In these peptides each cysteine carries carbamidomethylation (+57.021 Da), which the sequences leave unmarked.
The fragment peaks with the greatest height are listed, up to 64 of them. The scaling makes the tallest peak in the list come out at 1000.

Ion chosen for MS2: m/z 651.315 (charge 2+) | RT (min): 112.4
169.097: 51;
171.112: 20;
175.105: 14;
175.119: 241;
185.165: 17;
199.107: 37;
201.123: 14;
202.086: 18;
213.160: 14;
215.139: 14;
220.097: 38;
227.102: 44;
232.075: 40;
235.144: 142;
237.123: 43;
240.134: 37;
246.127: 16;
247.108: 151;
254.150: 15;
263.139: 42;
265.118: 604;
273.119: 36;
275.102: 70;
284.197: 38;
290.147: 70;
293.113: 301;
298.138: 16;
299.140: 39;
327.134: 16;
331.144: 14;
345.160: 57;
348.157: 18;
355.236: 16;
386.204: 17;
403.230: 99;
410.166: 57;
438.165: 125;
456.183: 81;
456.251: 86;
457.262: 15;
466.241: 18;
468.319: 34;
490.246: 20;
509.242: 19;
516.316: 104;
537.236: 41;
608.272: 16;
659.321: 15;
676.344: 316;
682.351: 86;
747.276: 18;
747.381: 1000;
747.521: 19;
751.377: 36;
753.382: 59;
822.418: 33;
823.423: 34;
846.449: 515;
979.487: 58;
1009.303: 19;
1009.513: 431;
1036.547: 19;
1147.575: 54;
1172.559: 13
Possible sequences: {"EYYVACLIDR": "99%"}
PTMs: only the fixed ones
Chemical formula: C58H88N14O18S
Explained intensity: 76%
Cleavages seen: 8 of 9
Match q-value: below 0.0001
Protein: Succinate--CoA ligase [ADP-forming] subunit beta (sucC, Q6MGW1)
Position in protein: 107-116
Organism: Bdellovibrio bacteriovorus
Peak labels:
171.112  internal VA
175.119  y1
232.075  internal AC
235.144  internal YV-CO
263.139  internal YV
265.118  a2
273.119  y2-NH3
275.102  b2-H2O
290.147  y2
293.113  b2
299.140  internal YY-CO
327.134  internal YY
331.144  internal VAC
345.160  internal ACL
386.204  y3-NH3
403.230  y3
438.165  b3-H2O
516.316  y4
537.236  b4-H2O
608.272  b5-H2O
659.321  y5-NH3
676.344  y5
747.381  y6
846.449  y7
1009.513  y8
Further peaks fit a co-eluting peptide: LVALAVPAAPAPEAPEPPSR/3 at m/z 651.70, with b2 213.160, b3 284.197, b5 468.319, y6 682.351, y9 979.487, y11 1147.575

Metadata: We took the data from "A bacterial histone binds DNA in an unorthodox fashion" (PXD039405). The sample: organism: Bdellovibrio bacteriovorus; material: cells; extract: whole cell extract; method: Q Exactive, HCD, 120 min gradient. The proteins were cleaved with trypsin. The spectra were recorded with HCD fragmentation.